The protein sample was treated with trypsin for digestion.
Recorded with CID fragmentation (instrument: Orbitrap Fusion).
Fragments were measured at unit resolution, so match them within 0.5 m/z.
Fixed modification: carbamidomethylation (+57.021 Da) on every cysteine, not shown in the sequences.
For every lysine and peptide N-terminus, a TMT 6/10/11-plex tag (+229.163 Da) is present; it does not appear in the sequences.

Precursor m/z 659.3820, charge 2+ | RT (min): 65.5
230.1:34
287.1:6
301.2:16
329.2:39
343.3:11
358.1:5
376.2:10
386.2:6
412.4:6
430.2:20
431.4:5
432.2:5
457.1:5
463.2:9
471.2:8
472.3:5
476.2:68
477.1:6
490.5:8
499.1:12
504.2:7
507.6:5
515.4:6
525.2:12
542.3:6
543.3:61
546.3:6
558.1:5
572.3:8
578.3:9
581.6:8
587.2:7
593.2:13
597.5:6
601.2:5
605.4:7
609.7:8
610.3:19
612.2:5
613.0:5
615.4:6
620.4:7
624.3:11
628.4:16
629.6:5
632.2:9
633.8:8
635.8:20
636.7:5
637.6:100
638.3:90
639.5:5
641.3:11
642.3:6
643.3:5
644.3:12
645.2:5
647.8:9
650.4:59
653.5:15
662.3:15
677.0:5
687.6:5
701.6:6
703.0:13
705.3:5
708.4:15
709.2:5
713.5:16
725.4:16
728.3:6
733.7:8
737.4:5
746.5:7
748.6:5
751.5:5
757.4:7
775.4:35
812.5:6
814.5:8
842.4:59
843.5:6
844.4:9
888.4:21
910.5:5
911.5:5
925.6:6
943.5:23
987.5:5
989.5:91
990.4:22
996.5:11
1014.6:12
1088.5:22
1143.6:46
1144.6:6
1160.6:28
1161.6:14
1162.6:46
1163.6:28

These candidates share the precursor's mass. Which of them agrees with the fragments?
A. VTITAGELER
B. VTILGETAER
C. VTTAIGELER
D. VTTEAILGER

It is B, VTILGETAER. b and y ions matched: 10 for A, 14 for B, 7 for C and 8 for D.

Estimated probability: 0.99
Peak annotations: 287.1 -> y2-NH3+, 301.2 -> a1+, 329.2 -> b1+, 430.2 -> b2+, 431.4 -> b2+ isotope, 476.2 -> y4+, 477.1 -> y4+ isotope, 515.4 -> a3+, 543.3 -> b3+, 587.2 -> y5-H2O+, 628.4 -> a4+, 650.4 -> parent-H2O++, 662.3 -> y6+, 713.5 -> b5+, 757.4 -> y7-H2O+, 775.4 -> y7+, 814.5 -> a6+, 842.4 -> b6+, 843.5 -> b6+ isotope, 888.4 -> y8+, 943.5 -> b7+, 989.5 -> y9+, 990.4 -> y9+ isotope, 996.5 -> b8-H2O+, 1014.6 -> b8+, 1143.6 -> b9+, 1144.6 -> b9+ isotope